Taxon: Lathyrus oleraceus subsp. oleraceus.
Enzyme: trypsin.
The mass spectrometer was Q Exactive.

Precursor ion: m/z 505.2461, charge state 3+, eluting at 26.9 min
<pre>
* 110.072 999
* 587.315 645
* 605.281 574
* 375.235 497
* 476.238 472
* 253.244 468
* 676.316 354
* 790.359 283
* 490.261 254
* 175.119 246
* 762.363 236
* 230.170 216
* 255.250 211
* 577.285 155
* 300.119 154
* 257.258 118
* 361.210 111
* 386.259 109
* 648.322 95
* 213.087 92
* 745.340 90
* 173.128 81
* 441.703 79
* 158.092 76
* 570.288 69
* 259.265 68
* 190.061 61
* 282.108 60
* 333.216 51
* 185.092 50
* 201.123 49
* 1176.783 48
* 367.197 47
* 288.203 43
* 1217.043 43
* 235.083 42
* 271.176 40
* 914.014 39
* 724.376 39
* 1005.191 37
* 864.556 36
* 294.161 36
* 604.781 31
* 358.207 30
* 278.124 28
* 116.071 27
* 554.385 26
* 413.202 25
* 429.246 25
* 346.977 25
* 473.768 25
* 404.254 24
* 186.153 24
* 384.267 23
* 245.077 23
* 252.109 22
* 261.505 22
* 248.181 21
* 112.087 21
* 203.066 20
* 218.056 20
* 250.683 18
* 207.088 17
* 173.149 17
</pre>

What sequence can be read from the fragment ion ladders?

A precursor at m/z 505.2461 with charge 3+ means a neutral mass of 1512.716 Da.

y ions: C-terminus first, starting mass water plus a proton (19.018):
y1 175.119: +156.101 = R
y2 288.203: +113.084 = L/I
y3 375.235: +87.032 = S
y4 490.261: +115.026 = D
y5 587.315: +97.054 = P
y6 724.376: +137.061 = H
Final y -> MH+: 789.35 = residues left unassigned

b ions, from the N-terminus, starting at a proton (1.007):
b1 361.210: +360.203 = M with the terminal +229.16
b2 476.238: +115.028 = D
b3 605.281: +129.043 = E
b4 676.316: +71.035 = A
b5 790.359: +114.043 = N

The spectrum matches [TMT6plex]-MDEANHPDSIR, whose calculated mass is 1512.719 Da. The ladders do not distinguish L from I.

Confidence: 0.99
Peak identities:
- 110.072: imm(H)
- 587.315: y5
- 605.281: b3
- 375.235: y3
- 476.238: b2
- 676.316: b4
- 790.359: b5
- 490.261: y4
- 175.119: y1
- 762.363: a5
- 230.170: tag ion
- 577.285: a3
- 300.119: int. PDS
- 361.210: b1
- 648.322: a4
- 213.087: int. PD
- 173.128: int. SI-CO
- 158.092: y1-NH3
- 570.288: y5-NH3
- 282.108: int. PDS-H2O
- 333.216: a1
- 185.092: int. PD-CO
- 201.123: int. SI
- 288.203: y2
- 271.176: y2-NH3
- 724.376: y6
- 294.161: y5++
- 358.207: y3-NH3
- 413.202: int. PDSI
- 245.077: int. DE
- 252.109: int. NH
- 112.087: imm(R-NH3)
- 203.066: int. DS